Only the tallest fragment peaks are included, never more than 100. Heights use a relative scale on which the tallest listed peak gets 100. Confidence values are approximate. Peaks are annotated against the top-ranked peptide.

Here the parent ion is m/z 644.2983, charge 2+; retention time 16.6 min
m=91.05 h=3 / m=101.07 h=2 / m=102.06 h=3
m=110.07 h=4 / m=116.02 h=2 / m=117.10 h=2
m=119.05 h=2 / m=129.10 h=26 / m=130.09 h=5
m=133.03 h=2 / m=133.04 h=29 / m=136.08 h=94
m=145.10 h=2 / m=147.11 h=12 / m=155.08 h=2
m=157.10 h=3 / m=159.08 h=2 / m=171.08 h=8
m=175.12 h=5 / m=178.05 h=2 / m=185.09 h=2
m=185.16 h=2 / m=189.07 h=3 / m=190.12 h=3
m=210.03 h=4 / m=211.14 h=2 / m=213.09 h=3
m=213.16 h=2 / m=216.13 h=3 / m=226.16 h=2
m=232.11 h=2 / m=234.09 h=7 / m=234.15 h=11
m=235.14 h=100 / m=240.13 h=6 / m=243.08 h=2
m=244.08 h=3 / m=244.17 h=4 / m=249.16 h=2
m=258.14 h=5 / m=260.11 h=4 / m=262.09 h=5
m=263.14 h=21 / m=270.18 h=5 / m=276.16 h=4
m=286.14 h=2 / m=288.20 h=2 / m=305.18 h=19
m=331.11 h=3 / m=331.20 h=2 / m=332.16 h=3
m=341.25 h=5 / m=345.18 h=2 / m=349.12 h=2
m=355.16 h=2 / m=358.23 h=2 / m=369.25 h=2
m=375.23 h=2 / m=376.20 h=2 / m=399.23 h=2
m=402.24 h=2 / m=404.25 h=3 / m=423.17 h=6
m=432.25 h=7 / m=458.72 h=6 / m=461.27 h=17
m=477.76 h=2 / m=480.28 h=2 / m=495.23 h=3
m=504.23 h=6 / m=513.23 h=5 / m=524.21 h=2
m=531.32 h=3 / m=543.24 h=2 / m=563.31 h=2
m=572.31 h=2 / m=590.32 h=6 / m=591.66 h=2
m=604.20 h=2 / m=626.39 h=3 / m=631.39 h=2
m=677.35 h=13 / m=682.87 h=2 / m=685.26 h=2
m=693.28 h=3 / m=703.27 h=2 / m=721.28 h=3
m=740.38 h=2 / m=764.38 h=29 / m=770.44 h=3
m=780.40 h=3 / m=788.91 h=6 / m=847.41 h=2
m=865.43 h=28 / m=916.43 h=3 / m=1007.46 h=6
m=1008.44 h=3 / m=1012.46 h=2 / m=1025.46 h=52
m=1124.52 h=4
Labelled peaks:
- Imm-E, 102.06
- y1-H2O+, 129.10
- y1-NH3+, 130.09
- Imm-C(cam), 133.04
- Imm-Y, 136.08
- y1+, 147.11
- internal-GV, 157.10
- internal-AS, 159.08
- y2-H2O+, 216.13
- internal-VC(+57.02)-CO, 232.11
- internal-C(+57.02)T-CO, 234.09
- y2+, 234.15
- a2+, 235.14
- internal-VAS-H2O, 240.13
- internal-C(+57.02)T-H2O, 244.08
- internal-VAS, 258.14
- internal-VC(+57.02), 260.11
- internal-C(+57.02)T, 262.09
- b2+, 263.14
- internal-EGV, 286.14
- y3+, 305.18
- internal-C(+57.02)TS-H2O, 331.11
- internal-C(+57.02)TS, 349.12
- y4+, 404.25
- b3+, 423.17
- y5+, 461.27
- y10-H2O++, 504.23
- y10++, 513.23
- b4+, 524.21
- y6-H2O+, 572.31
- y6+, 590.32
- y7+, 677.35
- y8+, 764.38
- y9-H2O+, 847.41
- y9+, 865.43
- y10-NH3+, 1008.44
- y10+, 1025.46
- y11+, 1124.52
Sequences that fit:
1) YVC(+57.02)TSSEGVASK - very high
Calculated mass: 1286.5813 Da
Error: +0.6 ppm
Explained intensity: 76%
Bond coverage: 11 of 11
Protein's organism: Gibberella zeae
Residues the ladder does not order: none

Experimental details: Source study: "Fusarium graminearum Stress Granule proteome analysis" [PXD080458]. The sample material stems from Fusarium graminearum. Peptides were produced with trypsin as the protease. Acquisition instrument: Q Exactive.